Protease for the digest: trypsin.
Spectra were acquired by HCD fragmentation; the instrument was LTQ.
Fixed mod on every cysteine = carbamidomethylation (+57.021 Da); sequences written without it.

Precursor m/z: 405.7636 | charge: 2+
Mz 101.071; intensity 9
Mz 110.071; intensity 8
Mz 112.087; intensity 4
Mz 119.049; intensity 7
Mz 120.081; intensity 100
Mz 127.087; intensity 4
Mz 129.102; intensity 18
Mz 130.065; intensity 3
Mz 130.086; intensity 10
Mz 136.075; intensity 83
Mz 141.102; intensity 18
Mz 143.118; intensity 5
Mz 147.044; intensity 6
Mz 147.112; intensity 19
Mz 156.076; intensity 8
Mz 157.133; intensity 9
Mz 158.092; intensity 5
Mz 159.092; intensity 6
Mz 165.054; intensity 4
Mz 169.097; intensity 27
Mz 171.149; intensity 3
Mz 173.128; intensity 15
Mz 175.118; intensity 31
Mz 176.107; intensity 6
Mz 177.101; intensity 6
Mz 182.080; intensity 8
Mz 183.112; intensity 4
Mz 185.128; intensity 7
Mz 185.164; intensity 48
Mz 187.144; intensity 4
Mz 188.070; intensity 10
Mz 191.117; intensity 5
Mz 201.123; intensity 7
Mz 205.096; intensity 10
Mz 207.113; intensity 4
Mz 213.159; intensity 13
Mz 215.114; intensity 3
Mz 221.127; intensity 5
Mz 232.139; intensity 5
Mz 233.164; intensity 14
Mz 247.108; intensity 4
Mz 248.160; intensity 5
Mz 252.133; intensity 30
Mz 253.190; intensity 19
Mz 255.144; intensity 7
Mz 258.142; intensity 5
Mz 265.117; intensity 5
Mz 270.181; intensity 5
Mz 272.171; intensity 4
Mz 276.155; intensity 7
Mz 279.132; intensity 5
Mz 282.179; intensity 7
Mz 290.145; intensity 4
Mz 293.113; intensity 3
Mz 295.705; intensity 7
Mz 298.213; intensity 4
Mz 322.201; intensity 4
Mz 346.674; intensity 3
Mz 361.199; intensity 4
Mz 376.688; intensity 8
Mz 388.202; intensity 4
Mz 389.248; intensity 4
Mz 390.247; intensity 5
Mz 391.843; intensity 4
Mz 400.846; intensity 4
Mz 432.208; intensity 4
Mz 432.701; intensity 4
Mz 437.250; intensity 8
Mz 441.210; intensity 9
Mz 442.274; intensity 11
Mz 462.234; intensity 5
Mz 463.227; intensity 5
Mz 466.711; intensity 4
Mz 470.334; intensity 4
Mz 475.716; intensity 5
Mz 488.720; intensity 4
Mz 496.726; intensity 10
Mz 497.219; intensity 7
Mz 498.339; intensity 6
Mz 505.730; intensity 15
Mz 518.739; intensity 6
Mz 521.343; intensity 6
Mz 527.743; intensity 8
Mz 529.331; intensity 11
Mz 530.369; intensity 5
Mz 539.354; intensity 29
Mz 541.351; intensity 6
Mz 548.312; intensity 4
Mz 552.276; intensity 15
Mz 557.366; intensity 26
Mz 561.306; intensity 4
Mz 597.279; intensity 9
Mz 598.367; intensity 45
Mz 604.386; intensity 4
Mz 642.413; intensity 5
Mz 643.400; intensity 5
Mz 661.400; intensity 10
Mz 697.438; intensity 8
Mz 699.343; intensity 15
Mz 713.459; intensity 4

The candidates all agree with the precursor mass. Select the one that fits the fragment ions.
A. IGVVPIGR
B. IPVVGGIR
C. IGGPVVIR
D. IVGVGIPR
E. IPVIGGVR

Choice D (IVGVGIPR).

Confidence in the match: confident
What each peak is:
112.087 imm R-NH3
158.092 y1-NH3
175.118 y1
185.164 a2
213.159 b2
255.144 y2-NH3
270.181 b3
272.171 y2
442.274 y4
521.343 b6-H2O
539.354 b6
541.351 y5
598.367 y6
697.438 y7